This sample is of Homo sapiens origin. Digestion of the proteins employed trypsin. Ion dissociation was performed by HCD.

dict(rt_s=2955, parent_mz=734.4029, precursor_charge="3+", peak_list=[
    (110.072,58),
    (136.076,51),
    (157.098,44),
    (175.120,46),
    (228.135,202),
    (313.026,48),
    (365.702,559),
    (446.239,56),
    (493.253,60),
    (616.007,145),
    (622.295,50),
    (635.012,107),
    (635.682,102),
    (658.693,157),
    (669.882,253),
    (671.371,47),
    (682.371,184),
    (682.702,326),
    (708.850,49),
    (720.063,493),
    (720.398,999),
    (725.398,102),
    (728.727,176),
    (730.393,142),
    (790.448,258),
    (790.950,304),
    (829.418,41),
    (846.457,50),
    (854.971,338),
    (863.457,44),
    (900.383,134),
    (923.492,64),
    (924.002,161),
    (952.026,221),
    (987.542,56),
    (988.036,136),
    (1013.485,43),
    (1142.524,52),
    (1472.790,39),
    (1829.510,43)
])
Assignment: [Carbamyl]-LAAGHELQPLAIVDQRPSSR
Probability correct: 99%
Error: +7.1 ppm
Share of listed intensity explained: 59%
From protein: Gap junction alpha-1 protein (GJA1, P17302)
Location: 347-366
Organism: Homo sapiens
Peak labels: imm H at 110.072 | b1 at 157.098 | y1 at 175.120 | b2 at 228.135 | y6^2 at 365.702 | y4 at 446.239 | b5 at 493.253 | b6 at 622.295 | y17^3 at 635.012 | y18^3 at 658.693 | y12^2 at 669.882 | y19^3 at 682.371 | y19^3 13C at 682.702 | y13-NH3^2 at 725.398 | p-NH3^3 at 728.727 | y6 at 730.393 | y14^2 at 790.448 | y14^2 13C at 790.950 | y15-NH3^2 at 846.457 | y15^2 at 854.971 | y16^2 at 923.492 | y17^2 at 952.026 | y18^2 at 987.542